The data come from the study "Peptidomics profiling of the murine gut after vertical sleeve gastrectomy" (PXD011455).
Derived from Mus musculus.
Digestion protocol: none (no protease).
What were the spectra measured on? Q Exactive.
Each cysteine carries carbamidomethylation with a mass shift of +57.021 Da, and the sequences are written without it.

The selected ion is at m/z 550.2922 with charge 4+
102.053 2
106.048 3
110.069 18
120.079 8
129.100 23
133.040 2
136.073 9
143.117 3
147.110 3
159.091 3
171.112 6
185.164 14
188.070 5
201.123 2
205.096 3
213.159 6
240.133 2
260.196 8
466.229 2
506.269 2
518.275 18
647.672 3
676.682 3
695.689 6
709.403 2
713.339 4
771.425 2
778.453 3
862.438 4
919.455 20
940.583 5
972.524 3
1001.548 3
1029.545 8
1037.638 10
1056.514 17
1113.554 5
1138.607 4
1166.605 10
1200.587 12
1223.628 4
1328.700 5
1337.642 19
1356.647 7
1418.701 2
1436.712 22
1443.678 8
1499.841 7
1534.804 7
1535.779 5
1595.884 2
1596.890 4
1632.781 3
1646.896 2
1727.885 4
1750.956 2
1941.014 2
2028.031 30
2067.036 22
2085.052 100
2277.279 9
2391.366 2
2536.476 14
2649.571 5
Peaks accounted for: y1+ +S 106.05, y10+ 862.44, y11+ +G 919.46, y12+ +H 1056.51, y18+ 1727.89, y21+ +GGV 1941.01, y21+++ 647.67, y22+ +S 2028.03, y22+++ 676.68, y23+ +G 2085.05, y23+++ 695.69, b2+ +IG 171.11, b11+ 1029.55, y23-H2O+ 2067.04, b3-H2O+ 240.13, b11-H2O++ 506.27, a2+ 143.12, a11+ 1001.55, int. SI 201.12, immonium H 110.07, immonium F 120.08
Call: IGSGGVFRAPSIHGGSGGRGVSVS [fairly high, 90%]
Modified residues: none; Formula: C93H152N32O30; Theoretical neutral mass: 2197.1352 Da; Error: +2.0 ppm; Explained intensity: 48%; Cleavages seen: 9 of 23; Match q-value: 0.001; Organism: Mus musculus; Residues the ladder does not order: G4-V6, F7-S11, G15-V23